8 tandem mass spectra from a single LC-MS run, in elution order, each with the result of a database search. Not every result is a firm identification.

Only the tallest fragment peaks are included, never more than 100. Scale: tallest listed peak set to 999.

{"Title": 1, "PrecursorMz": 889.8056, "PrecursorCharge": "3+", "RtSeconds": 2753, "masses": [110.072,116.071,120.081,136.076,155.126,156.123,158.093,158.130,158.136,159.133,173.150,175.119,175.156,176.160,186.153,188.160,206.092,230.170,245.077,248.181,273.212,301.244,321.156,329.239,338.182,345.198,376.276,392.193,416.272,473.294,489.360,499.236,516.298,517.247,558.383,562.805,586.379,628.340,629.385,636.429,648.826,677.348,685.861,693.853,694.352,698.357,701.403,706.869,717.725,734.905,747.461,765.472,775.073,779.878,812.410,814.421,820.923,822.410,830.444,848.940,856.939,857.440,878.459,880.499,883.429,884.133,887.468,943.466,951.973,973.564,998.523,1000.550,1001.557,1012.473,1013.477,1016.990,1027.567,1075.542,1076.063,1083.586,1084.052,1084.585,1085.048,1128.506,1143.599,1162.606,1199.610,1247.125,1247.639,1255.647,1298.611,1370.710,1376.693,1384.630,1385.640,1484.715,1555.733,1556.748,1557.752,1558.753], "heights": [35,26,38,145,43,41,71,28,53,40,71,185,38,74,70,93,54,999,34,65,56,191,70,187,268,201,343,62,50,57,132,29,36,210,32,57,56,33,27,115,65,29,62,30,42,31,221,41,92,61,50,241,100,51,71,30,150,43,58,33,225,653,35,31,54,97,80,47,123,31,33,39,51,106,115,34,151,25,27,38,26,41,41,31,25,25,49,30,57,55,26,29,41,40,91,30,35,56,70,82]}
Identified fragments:
y1 376.276
y2 489.360
y3 636.429
y4 765.472
y5 880.499
y6 1027.567
y8^2 628.340
y10^2 734.905
y14^3 717.725
y16^3 775.073
b1 345.198
b3 517.247
b7 1199.610
b9^2 706.869
b11^2 820.923
b13^2 951.973
y4-18 747.461
b3-18 499.236
b6-18 1084.585
b9-17^2 698.357
b11-17^2 812.410
b13-17^2 943.466
prec-17^3 884.133
imm(F) 120.081
whole tag 230.170
Candidate sequences:
1. [+229.1629]-DGDK[+229.1629]NND[-18.0106]GRIDFDEFLK[+229.1629] - weak, 55%
2. [+229.1629]-DGD[-18.0106]K[+229.1629]NNDGRIDFDEFLK[+229.1629] - very weak, 20%
3. another sequence or form - very weak, 25%

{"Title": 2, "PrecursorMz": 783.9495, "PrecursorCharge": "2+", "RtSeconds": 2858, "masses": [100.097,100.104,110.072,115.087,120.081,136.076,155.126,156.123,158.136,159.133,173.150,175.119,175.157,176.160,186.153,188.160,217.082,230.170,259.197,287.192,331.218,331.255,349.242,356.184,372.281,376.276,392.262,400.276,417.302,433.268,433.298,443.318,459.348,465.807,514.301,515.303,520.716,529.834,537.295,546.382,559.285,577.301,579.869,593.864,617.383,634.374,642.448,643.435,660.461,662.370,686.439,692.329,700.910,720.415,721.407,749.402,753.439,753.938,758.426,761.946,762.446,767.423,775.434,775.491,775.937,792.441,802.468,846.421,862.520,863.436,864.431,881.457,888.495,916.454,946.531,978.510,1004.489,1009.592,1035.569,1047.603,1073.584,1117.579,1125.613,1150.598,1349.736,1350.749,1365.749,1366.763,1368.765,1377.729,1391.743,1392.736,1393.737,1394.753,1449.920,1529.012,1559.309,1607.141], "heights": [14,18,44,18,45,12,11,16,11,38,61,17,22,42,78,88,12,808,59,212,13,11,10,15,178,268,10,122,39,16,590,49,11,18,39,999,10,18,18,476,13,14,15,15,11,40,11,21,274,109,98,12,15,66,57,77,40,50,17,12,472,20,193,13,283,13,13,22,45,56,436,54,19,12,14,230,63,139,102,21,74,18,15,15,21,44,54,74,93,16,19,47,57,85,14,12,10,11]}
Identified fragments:
y1 376.276
y2 433.298
y3 546.382
b1 287.192
b2 400.276
b3 515.303
b4 662.370
b5 749.402
b6 864.431
b6-18 846.421
a1 259.197
a2 372.281
a4 634.374
a5 721.407
imm(F) 120.081
whole tag 230.170
Candidate sequences:
1. [+229.1629]-GLDFSDRIGK[+229.1629] picked at isotope +1 - strong, 90%
Protein match: Dynactin subunit 2 (Dctn2, Q99KJ8)

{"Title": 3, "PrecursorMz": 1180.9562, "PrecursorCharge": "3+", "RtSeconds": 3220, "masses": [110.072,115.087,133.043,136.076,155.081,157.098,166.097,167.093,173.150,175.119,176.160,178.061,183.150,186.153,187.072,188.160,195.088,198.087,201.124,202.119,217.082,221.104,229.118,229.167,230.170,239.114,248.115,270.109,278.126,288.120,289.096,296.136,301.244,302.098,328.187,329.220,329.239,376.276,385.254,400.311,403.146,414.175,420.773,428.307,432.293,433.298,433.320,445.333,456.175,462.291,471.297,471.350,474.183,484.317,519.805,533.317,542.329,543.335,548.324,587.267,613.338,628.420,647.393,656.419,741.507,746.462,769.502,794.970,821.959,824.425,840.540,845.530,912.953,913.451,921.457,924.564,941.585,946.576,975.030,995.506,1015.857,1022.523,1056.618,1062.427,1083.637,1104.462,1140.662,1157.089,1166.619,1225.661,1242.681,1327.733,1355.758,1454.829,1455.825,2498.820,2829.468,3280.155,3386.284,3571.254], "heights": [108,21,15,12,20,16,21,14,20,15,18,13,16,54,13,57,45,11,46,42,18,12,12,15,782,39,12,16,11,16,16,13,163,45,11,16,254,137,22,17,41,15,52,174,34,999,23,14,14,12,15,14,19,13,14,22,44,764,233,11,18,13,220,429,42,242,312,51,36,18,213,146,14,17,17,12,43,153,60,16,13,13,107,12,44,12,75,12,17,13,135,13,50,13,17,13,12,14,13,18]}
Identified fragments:
y1 376.276
y2 433.298
y3 548.324
y4 647.393
y5 746.462
y6 845.530
y7 946.576
y8 1083.637
y9 1140.662
b1 329.239
b2 428.307
b3 543.335
b4 656.419
b5 769.502
b6 840.540
b7 941.585
b8 1056.618
b10 1242.681
b11 1355.758
b12 1454.829
y8-18^2 533.317
y16-18^2 912.953
a1 301.244
a2 400.311
a4 628.420
a5 741.507
int GH-28 167.093
int DA 187.072
int GH 195.088
int TV 201.124
int TD 217.082
int HT-18 221.104
int DL 229.118
int HT 239.114
int ATD-18 270.109
int GHT-18 278.126
int ATD 288.120
int GHT 296.136
int DAD 302.098
int VDL 328.187
int TDAD 403.146
imm(H) 110.072
imm(C(cam)) 133.043
whole tag 230.170
y16-18^2+i 913.451
b12+i 1455.825
Candidate sequences:
1. [+229.1629]-VVDLLATDADIVSRC[+57.0215]Q[+0.9840]GGNNAGHTVVVDGK[+229.1629] picked at isotope +1 - weak, 50%
2. [+229.1629]-VVDLLATDADIVSRC[+57.0215]QGGN[+0.9840]NAGHTVVVDGK[+229.1629] picked at isotope +1 - very weak, 15%
3. [+229.1629]-VVDLLATDADIVSRC[+57.0215]QGGNN[+0.9840]AGHTVVVDGK[+229.1629] picked at isotope +1 - very weak, 10%
4. [+229.1629]-VVDLLATDADIVSRC[+57.0215]QGGNNAGHTVVVDGK[+229.1629] picked at isotope +2 - very weak, 10%
Protein match: Adenylosuccinate synthetase isozyme 1 (Adss1, P28650)

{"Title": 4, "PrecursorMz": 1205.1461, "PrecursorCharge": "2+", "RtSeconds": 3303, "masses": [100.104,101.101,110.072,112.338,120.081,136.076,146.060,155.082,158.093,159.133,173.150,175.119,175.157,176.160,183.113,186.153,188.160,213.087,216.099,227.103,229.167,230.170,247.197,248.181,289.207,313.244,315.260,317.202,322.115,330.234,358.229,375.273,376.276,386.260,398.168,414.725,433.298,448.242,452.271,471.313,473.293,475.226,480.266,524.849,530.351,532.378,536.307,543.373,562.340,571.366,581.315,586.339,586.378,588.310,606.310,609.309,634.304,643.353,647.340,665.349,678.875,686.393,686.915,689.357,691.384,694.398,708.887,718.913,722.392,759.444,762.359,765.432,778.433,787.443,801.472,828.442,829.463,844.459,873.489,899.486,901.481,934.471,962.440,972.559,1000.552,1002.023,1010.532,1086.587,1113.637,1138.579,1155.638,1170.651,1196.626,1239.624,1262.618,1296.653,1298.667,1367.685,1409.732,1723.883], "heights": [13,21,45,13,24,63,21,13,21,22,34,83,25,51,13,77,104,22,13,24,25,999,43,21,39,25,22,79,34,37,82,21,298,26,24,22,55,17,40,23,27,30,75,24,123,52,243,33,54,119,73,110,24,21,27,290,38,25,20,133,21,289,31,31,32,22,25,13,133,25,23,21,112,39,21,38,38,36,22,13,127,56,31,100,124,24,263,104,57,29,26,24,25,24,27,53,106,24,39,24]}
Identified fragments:
y1 376.276
y2 536.307
y3 665.349
y4 778.433
y7 1138.579
y8 1239.624
y9 1296.653
y10 1409.732
y14 1723.883
b2 571.366
b3 686.393
b4 787.443
b5 844.459
b6 901.481
b7 1000.552
b8 1113.637
b9 1170.651
y3-18 647.340
a1 315.260
a2 543.373
a4 759.444
a6 873.489
a7 972.559
prec-17^2 1196.626
int TGG 216.099
whole tag 230.170
Candidate sequences:
1. [+229.1629]-LK[+100.0160]DTGGVLGTSC[+57.0215]ILEC[+57.0215]K[+229.1629] - strong, 90%
Mass error: +3.3 ppm
Protein match: Titin (Ttn, A2ASS6)

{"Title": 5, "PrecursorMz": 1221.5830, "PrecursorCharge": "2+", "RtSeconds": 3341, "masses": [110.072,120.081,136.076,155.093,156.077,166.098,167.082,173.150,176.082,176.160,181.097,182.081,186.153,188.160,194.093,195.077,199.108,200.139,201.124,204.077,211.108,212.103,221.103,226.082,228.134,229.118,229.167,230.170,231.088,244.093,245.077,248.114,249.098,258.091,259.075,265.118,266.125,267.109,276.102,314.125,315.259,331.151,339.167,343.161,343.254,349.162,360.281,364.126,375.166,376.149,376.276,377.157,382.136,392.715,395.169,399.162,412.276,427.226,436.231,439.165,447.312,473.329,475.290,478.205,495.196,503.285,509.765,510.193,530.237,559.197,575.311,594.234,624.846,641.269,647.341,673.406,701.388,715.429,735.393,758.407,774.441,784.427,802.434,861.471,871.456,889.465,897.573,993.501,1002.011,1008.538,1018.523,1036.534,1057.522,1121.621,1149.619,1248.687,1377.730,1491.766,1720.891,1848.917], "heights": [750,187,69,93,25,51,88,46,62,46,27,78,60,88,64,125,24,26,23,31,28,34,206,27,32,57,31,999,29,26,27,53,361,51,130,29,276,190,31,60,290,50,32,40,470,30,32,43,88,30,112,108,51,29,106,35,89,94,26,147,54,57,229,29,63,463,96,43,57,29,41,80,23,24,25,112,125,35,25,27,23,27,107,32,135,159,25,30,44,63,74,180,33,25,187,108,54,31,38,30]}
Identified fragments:
y1 182.081
y4 594.234
b1 343.254
b2 503.285
b4 701.388
b5 802.434
b6 889.465
b7 1036.534
b8 1149.619
b9 1248.687
b10 1377.730
b11 1491.766
b14 1848.917
b15^2 993.501
b16^2 1057.522
y2-64 265.118
y3-18 439.165
y4-64 530.237
b5-18 784.427
b6-18 871.456
b7-18 1018.523
a1 315.259
a2 475.290
a5 774.441
a6 861.471
a7 1008.538
a8 1121.621
int PT-18 181.097
int PT 199.108
int NL-28 200.139
int VE-28 201.124
int VE-18 211.108
int EN-18 226.082
int NL 228.134
int VE 229.118
int EN 244.093
int DE 245.077
int EH-18 249.098
int C[+57.0215]P 258.091
int HQ 266.125
int EH 267.109
int QM[+15.9949] 276.102
int VEN 343.161
int DEH-18 364.126
int EHQ-18 377.157
int DEH 382.136
int EHQ 395.169
int DEHQ 510.193
int PTTSFL 647.341
imm(H) 110.072
imm(F) 120.081
imm(Y) 136.076
whole tag 230.170
Candidate sequences:
1. [+229.1629]-LC[+57.0215]PTTSFLVENLDEHQM[+15.9949]Y - very strong, 99%
Mass error: +2.8 ppm
Protein match: Titin (Ttn, A2ASS6)

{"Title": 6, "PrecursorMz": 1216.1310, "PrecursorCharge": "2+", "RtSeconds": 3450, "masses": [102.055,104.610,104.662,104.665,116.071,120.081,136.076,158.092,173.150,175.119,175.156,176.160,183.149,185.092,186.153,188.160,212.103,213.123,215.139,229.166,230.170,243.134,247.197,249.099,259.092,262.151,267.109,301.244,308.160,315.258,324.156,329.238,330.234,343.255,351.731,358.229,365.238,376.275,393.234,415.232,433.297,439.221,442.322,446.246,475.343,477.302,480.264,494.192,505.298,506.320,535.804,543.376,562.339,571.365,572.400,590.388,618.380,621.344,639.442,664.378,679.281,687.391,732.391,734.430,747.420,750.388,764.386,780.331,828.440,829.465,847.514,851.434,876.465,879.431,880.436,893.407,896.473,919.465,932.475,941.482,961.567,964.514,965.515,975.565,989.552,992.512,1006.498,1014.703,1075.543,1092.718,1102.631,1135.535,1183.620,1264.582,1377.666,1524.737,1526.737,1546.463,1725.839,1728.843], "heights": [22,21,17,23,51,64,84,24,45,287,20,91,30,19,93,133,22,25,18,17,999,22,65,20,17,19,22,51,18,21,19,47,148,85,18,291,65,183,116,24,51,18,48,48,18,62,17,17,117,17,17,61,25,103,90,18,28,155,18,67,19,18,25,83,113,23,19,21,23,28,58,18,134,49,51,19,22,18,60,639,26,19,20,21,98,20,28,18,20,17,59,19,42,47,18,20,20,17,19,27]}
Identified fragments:
y1 175.119
y2 262.151
y9 964.514
b1 393.234
b2 506.320
b3 621.344
b4 750.388
b5 879.431
b6 992.512
y1-17 158.092
a1 365.238
a5 851.434
imm(E) 102.055
imm(Y) 136.076
whole tag 230.170
b5+i 880.436
y9+i 965.515
Candidate sequences:
1. [+229.1629]-YLDEELM[+15.9949]VLNSNSISLTSR picked at isotope +2 - strong, 85%
2. another sequence or form - very weak, 15%
Protein match: LIM domain only 7 (Lmo7, A0AAQ4VMW3)

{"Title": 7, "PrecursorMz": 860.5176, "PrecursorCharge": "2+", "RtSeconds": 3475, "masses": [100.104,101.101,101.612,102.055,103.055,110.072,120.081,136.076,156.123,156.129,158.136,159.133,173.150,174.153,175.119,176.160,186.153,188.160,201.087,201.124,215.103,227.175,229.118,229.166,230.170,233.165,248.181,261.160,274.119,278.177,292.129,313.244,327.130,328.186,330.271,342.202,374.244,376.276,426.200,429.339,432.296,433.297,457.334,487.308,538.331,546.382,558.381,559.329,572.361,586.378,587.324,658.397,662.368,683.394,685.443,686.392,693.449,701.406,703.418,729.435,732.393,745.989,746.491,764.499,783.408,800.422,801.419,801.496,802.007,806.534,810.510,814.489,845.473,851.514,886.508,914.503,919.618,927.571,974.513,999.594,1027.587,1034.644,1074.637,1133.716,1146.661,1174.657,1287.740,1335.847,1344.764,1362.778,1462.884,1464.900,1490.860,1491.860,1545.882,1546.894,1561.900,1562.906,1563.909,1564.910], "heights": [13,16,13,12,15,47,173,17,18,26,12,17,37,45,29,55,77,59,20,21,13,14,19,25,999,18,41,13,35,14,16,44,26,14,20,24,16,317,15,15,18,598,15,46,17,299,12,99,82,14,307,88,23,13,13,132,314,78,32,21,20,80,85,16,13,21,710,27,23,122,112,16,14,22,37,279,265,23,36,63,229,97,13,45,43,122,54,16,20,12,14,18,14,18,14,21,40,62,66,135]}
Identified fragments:
y1 376.276
y2 433.297
y3 546.382
y4 693.449
y5 806.534
y6 919.618
y7 1034.644
y8 1133.716
b2 587.324
b3 686.392
b4 801.419
b5 914.503
b6 1027.587
b7 1174.657
b8 1287.740
b9 1344.764
b4-18 783.408
a2 559.329
a3 658.397
a5 886.508
a6 999.594
a7 1146.661
prec-18^2 851.514
int DL-28 201.124
int VD 215.103
int LL 227.175
int DL 229.118
int LF-28 233.165
int LF 261.160
int K[+100.0160]V 328.186
int DLL 342.202
int LLF 374.244
imm(E) 102.055
imm(F) 120.081
whole tag 230.170
Candidate sequences:
1. [+229.1629]-EK[+100.0160]VDLLFLGK[+229.1629] - strong, 90%
Mass error: -1.0 ppm

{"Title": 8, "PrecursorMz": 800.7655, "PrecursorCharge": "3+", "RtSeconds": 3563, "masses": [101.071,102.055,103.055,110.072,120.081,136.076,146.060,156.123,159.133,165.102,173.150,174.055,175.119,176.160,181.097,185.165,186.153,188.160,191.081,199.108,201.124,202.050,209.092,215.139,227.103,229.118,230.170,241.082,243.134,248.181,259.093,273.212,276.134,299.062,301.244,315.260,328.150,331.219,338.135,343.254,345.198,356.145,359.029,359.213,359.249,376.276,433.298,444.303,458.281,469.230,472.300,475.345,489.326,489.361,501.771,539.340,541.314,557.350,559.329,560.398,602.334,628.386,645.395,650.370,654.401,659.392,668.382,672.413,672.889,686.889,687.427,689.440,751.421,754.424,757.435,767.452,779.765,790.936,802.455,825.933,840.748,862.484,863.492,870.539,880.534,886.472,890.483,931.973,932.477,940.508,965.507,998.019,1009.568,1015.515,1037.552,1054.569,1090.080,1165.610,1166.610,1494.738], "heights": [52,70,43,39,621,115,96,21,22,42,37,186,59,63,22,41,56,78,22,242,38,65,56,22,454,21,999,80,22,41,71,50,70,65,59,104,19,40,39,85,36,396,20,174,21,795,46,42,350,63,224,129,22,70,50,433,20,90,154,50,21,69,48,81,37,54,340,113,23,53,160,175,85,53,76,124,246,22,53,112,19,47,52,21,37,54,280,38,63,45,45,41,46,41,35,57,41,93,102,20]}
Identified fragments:
y1 376.276
y2 539.340
y3 668.382
y4 767.452
y5 880.534
y6 1009.568
b1 359.213
b2 472.300
b3 559.329
b4 672.413
b5 890.483
b6 1037.552
b7 1165.610
y1-17 359.249
y3-18 650.370
b3-18 541.314
b4-18 654.401
a1 331.219
a2 444.303
a5 862.484
int PEE-18 338.135
int PEE 356.145
int PEEL 469.230
imm(Q) 101.071
imm(E) 102.055
imm(F) 120.081
imm(Y) 136.076
whole tag 230.170
a5+i 863.492
b7+i 1166.610
Candidate sequences:
1. [+229.1629]-EISLW[+31.9898]FQPEELVEYK[+229.1629] - strong, 90%
Mass error: +3.3 ppm
Protein match: Nucleoside diphosphate kinase A (Nme1, P15532)

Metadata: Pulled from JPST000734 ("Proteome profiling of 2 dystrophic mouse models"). The sample under study is from Mus musculus. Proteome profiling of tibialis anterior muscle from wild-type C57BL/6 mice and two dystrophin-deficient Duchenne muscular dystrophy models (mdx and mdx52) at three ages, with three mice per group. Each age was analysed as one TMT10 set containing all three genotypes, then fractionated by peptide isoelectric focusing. Conditions of this sample: strain: C57BL/6 background; material: tibialis anterior muscle; health: mixed: healthy and Duchenne muscular dystrophy models; time: 80 weeks of age; multiplexed genotypes: wild type, mdx, mdx52 (3 mice each); fraction: IEF fraction 25. Protein digestion was performed with trypsin. Setup: Q Exactive, HCD.